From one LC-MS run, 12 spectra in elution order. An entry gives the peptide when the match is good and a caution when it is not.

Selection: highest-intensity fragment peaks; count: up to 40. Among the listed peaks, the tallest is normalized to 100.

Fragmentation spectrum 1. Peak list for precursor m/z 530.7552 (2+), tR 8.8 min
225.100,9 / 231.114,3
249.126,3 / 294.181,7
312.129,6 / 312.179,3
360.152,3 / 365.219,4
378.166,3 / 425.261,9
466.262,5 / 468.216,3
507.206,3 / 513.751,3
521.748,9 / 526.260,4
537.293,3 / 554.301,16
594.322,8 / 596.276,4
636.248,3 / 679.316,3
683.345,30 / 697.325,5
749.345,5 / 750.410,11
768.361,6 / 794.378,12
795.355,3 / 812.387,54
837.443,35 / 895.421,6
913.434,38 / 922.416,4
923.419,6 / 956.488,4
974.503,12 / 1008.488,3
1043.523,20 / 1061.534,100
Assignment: FTEEEIHR
How sure: 0.99
Error: -2.5 ppm; Protein match: Beta-lactamase (Amuc_0183, B2UM78); Position in protein: 170-177; Organism: Akkermansia muciniphila
Marked peaks: y2+ = 312.179; y3+ = 425.261; y4+ = 554.301; y5+ = 683.345; y6+ = 812.387; y7+ = 913.434; b2+ = 249.126; b3+ = 378.166; b4+ = 507.206; b5+ = 636.248; b6+ = 749.345; y6-H2O+ = 794.378; y6-NH3+ = 795.355; y7-H2O+ = 895.421; b2-H2O+ = 231.114; b3-H2O+ = 360.152; precursor-H2O++ = 521.748
Likely co-fragmented peptide: SHSGVGATAFK (2+, m/z 531.27): b2+ = 225.100; y2+ = 294.181; b3+ = 312.129; y3+ = 365.219; y4+ = 466.262; b5+ = 468.216; y6+ = 594.322; b7+ = 596.276; b8+ = 697.325; y8+ = 750.410; b9+ = 768.361; y9+ = 837.443; y10+ = 974.503

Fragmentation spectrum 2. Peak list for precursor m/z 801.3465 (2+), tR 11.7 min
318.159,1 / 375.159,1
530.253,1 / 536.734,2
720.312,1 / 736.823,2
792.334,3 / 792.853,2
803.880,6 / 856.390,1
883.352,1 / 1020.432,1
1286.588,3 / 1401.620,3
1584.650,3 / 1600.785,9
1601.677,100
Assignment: EADITSEHVC[+57.0215]GMPR
How sure: 0.90
Error: -11.8 ppm; Protein match: Glycosyl transferase family 2 (Amuc_0941, B2UQN8); Position in protein: 299-312; Organism: Akkermansia muciniphila
Marked peaks: y7+ = 856.390; y9++ = 536.734; y11+ = 1286.588; y12+ = 1401.620; y13++ = 736.823; b5+ = 530.253; precursor-NH3++ = 792.853

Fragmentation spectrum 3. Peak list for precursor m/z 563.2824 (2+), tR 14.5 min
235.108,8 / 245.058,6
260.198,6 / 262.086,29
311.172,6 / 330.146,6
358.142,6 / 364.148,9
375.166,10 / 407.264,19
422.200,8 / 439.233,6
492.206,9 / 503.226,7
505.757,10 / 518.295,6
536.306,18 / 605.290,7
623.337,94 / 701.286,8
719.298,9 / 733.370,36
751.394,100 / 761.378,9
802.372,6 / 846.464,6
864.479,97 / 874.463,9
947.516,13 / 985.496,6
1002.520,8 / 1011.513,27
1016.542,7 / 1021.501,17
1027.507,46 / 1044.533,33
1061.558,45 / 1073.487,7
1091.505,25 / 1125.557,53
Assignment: NM[+15.9949]LQSEFIK
How sure: 0.99
Error: -3.0 ppm; Protein match: Transcriptional regulator, DeoR family (Amuc_0468, B2UNT6); Position in protein: 182-190; Organism: Akkermansia muciniphila
Marked peaks: y2+ = 260.198; y3+ = 407.264; y4+ = 536.306; y5+ = 623.337; y6+ = 751.394; y7+ = 864.479; y8+ = 1011.513; b2+ = 262.086; b3+ = 375.166; b4+ = 503.226; b6+ = 719.298; y4-H2O+ = 518.295; y7-H2O+ = 846.464; y8-CH4SO+ = 947.516; b2-NH3+ = 245.058; b3-CH4SO+ = 311.172; b3-NH3+ = 358.142; b6-H2O+ = 701.286; b7-CH4SO+ = 802.372; precursor+ = 1125.557; SEF internal = 364.148; QSEF internal = 492.206

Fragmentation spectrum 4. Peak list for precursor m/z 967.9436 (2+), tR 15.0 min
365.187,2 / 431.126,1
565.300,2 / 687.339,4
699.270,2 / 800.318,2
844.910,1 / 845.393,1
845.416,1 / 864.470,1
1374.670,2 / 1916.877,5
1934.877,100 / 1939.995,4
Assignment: MDDSIHTDASPTVSISMK
How sure: 0.90
Error: -1.8 ppm; Protein match: Rad50/SbcC-type AAA domain-containing protein (Amuc_0328, B2UMW2); Position in protein: 91-108; Organism: Akkermansia muciniphila
Marked peaks: y3+ = 365.187; y5+ = 565.300; y13++ = 687.339; y16++ = 844.910; b6+ = 699.270; b7+ = 800.318; b4-H2O+ = 431.126; precursor+ = 1934.877; y16++ iso1 = 845.416

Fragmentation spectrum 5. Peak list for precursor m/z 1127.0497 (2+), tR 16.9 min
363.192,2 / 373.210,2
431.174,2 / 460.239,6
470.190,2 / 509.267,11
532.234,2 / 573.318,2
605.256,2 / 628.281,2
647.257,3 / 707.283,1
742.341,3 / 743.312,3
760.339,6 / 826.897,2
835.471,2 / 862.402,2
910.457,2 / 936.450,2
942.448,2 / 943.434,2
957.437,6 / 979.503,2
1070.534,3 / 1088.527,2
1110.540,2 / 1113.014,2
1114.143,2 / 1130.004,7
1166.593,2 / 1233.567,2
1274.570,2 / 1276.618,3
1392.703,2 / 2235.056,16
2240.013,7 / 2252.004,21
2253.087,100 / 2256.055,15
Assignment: NTTNTDITVQDASGNIVFSQK
How sure: 0.90
Error: -3.2 ppm; Protein match: mannose-1-phosphate guanylyltransferase (Amuc_1192, B2URD2); Position in protein: 287-307; Organism: Akkermansia muciniphila
Marked peaks: y4+ = 509.267; y7+ = 835.471; y9+ = 979.503; y13+ = 1392.703; b5+ = 532.234; b6+ = 647.257; b7+ = 760.339; b10+ = 1088.527; b12+ = 1274.570; y12-NH3+ = 1276.618; b7-H2O+ = 742.341; b7-NH3+ = 743.312; b9-H2O+ = 942.448; b9-NH3+ = 943.434; precursor+ = 2253.087

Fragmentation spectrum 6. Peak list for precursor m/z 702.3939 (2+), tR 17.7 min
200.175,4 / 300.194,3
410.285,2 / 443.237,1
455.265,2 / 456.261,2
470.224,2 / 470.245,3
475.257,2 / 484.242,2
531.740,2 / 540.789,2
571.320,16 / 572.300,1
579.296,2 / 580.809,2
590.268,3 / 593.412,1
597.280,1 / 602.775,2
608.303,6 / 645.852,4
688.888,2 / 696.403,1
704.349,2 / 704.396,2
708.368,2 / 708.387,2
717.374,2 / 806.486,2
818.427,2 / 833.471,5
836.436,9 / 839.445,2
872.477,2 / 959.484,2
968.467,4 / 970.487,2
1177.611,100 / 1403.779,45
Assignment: LLPLMQHPALDR
How sure: 0.99
Error: -1.6 ppm; Protein match: Alpha amylase catalytic region (Amuc_1637, B2UM13); Position in protein: 444-455; Organism: Akkermansia muciniphila
Marked peaks: y5+ = 571.320; y7+ = 836.436; y8++ = 484.242; y9++ = 540.789; y10+ = 1177.611; y11++ = 645.852; b6+ = 696.403; b7+ = 833.471; y4-H2O+ = 456.261; y7-H2O+ = 818.427; precursor+ = 1403.779; LPLM internal = 455.265; PLMQ internal = 470.245; PLMQHP internal = 704.349

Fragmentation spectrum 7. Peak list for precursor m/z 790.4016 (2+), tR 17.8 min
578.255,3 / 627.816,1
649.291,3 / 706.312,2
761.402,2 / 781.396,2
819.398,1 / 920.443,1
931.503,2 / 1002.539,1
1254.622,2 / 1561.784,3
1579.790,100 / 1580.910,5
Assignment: [-17.0265]-QLTHDAGLTVDDIAK
How sure: 0.90
Error: -0.2 ppm; Protein match: Glycine dehydrogenase (decarboxylating) (gcvP, B2UNH4); Position in protein: 804-818; Organism: Akkermansia muciniphila
Marked peaks: y7+ = 761.402; y9+ = 931.503; y10+ = 1002.539; y12+ = 1254.622; y12++ = 627.816; b5+ = 578.255; b6+ = 649.291; b7+ = 706.312; b8+ = 819.398; b9+ = 920.443; precursor-H2O++ = 781.396; precursor+ = 1579.790

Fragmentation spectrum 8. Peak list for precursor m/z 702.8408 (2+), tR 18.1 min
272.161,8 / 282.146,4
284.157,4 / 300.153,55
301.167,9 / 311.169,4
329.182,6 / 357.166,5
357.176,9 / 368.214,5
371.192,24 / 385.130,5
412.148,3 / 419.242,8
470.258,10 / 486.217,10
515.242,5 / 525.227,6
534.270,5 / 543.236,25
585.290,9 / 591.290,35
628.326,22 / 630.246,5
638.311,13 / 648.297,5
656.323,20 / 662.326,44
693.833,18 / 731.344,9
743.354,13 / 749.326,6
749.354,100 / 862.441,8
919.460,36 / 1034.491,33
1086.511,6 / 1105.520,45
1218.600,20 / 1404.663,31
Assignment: DAIADGLSAGDMIR
How sure: 0.99
Error: -3.2 ppm; Protein match: Alanine--tRNA ligase (alaS, B2UKT4); Position in protein: 889-902; Organism: Akkermansia muciniphila
Marked peaks: y3+ = 419.242; y4+ = 534.270; y5+ = 591.290; y6+ = 662.326; y7+ = 749.354; y8+ = 862.441; y9+ = 919.460; y10+ = 1034.491; y11+ = 1105.520; y12+ = 1218.600; b3+ = 300.153; b4+ = 371.192; b5+ = 486.217; b6+ = 543.236; b7+ = 656.323; b8+ = 743.354; y7-H2O+ = 731.344; b3-H2O+ = 282.146; b6-H2O+ = 525.227; b7-H2O+ = 638.311; a3+ = 272.161; a6+ = 515.242; a7+ = 628.326; precursor-H2O++ = 693.833; precursor+ = 1404.663; GLSA internal = 329.182; IADG internal = 357.176

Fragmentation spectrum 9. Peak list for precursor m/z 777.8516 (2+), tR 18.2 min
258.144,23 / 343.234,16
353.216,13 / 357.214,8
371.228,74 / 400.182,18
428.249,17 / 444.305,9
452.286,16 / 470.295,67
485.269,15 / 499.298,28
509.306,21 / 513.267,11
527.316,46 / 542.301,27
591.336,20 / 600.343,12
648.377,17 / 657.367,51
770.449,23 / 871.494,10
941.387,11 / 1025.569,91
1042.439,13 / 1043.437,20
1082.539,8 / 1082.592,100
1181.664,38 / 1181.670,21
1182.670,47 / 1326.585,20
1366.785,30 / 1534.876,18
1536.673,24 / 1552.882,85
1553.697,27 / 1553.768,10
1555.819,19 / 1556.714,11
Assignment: DLNGLTEEEFMEK
How sure: 0.90
Error: -2.1 ppm; Protein match: DUF1015 domain-containing protein (Amuc_0704, B2UQ06); Position in protein: 261-273; Organism: Akkermansia muciniphila
Marked peaks: y7+ = 941.387; y8+ = 1042.439; y11+ = 1326.585; b4+ = 400.182; b5+ = 513.267; y2-H2O+ = 258.144; a5+ = 485.269
Likely co-fragmented peptide: SVALVGPGTIGTPVGAR (2+, m/z 776.44): b4+ = 371.228; b5+ = 470.295; y5+ = 499.298; b6+ = 527.316; y6+ = 600.343; y7+ = 657.367; y8+ = 770.449; y9+ = 871.494; y11+ = 1025.569; y12+ = 1082.592; y13+ = 1181.664

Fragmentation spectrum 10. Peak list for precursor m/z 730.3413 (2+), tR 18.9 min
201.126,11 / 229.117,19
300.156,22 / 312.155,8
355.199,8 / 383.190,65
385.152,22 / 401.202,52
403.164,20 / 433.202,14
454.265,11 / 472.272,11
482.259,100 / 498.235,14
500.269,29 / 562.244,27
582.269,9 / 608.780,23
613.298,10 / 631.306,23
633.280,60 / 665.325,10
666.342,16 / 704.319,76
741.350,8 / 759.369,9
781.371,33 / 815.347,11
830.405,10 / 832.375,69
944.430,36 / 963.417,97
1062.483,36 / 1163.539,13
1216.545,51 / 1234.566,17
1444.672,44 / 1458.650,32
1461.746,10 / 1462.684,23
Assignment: EIC[+57.0215]LYDGTDFVK
How sure: 0.90
Error: -1.4 ppm; Protein match: LysM domain-containing protein (Amuc_0977, B2UQS4); Position in protein: 140-151; Organism: Akkermansia muciniphila
Marked peaks: y6+ = 666.342; y7+ = 781.371; y8+ = 944.430; b3+ = 403.164; b3-H2O+ = 385.152; b4-H2O+ = 498.235

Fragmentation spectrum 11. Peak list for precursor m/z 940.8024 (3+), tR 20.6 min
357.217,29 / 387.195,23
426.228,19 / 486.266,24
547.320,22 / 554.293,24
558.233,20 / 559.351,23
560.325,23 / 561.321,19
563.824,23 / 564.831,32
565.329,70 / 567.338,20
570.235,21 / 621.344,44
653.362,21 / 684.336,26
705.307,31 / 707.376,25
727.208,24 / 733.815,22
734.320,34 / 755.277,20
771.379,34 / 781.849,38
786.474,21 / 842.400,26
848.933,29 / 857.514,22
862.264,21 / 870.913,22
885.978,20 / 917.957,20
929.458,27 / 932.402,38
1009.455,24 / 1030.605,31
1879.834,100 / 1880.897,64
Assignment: TTSGLVSM[+15.9949]SNGQTEGLDPATANLATVIR
How sure: 0.60
Marked peaks: y5+ = 559.351; y7+ = 786.474; y8+ = 857.514; y11++ = 563.824; y12++ = 621.344

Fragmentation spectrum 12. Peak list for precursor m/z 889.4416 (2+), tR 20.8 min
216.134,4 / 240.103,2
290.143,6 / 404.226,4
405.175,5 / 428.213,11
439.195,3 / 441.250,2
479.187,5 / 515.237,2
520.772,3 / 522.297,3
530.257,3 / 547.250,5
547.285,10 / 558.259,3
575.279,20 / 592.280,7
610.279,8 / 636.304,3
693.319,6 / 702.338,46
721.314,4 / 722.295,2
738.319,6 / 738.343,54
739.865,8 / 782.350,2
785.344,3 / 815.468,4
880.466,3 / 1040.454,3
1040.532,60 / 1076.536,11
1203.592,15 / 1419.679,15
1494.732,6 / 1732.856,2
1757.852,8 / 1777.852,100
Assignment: GLEQFYPQLPSDIDR
How sure: 0.90
Error: +0.2 ppm; Protein match: 3-dehydroquinate synthase (Amuc_0671, B2UPX3); Position in protein: 49-63; Organism: Akkermansia muciniphila
Marked peaks: y2+ = 290.143; y6+ = 702.338; y9+ = 1040.532; y9++ = 520.772; y10+ = 1203.592; y12++ = 739.865; b4+ = 428.213; b5+ = 575.279; b6+ = 738.343; b9+ = 1076.536; b5-NH3+ = 558.259; b6-NH3+ = 721.314; a5+ = 547.285; EQF internal = 405.175; QFY internal = 439.195

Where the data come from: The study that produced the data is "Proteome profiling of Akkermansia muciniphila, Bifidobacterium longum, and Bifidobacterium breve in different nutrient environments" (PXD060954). This sample is of Akkermansia muciniphila ATCC BAA-835 origin. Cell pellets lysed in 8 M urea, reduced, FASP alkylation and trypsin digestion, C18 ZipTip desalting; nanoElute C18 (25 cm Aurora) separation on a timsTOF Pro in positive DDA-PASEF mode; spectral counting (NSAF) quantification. Sample conditions: strain: ATCC BAA-835; treatment: monoculture; medium: BHI base medium; material: cell pellet; time: 24 h. The digesting enzyme was trypsin. Instrument used: timsTOF Pro.